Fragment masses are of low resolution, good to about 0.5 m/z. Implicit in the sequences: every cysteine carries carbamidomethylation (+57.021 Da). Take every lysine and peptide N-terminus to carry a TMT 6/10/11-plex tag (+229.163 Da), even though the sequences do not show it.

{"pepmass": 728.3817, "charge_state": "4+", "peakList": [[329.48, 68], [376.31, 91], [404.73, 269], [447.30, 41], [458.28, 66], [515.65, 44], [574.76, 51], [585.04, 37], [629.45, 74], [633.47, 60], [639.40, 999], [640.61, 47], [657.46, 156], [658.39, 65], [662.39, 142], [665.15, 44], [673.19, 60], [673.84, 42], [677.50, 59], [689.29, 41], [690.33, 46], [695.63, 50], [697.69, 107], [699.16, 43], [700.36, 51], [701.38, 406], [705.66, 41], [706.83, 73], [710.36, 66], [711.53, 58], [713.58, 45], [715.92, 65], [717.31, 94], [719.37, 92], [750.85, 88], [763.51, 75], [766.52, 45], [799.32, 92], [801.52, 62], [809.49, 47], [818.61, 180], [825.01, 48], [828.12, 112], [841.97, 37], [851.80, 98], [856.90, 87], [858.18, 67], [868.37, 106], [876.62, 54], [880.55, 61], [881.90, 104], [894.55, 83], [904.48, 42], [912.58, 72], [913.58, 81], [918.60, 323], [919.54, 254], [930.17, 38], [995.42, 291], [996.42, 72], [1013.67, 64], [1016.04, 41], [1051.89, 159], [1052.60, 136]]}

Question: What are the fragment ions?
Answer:
| m/z | ion |
|---|---|
| 376.31 | y1 |
| 404.73 | y4++ |
| 639.40 | y11+++ |
| 1016.04 | y12++ |
| 701.38 | y13+++ |
| 818.61 | y16+++ |
| 856.90 | y17+++ |
| 458.28 | b2 |
| 662.39 | b4 |
| 809.49 | b5 |
| 880.55 | b6 |
| 995.42 | b7 |
| 881.90 | b11++ |
| 1051.89 | y13++ or b14++ |
| 996.42 | b7 iso1 |

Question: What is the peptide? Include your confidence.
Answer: IDGFFADYSCKPQDFERK
Est. probability: 0.99